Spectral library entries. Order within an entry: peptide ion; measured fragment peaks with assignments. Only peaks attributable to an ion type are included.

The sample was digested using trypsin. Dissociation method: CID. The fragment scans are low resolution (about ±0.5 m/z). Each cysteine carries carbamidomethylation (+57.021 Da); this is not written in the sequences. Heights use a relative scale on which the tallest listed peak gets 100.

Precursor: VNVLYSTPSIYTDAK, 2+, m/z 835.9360
```
313.0=24.6 = b(3)+
589.1=72.6 = b(5)+
590.2=27.4 = b(5)+ M+1
597.1=31.3 = y(5)+
759.1=66.8 = b(7)-H2O+
777.1=23.1 = b(7)+
894.2=100.0 = y(8)+
995.3=59.8 = y(9)+
996.1=45.4 = y(9)+ M+1
1082.3=94.0 = y(10)+
1245.3=66.0 = y(11)+
1246.2=36.0 = y(11)+ M+1
```
Reliability: 99%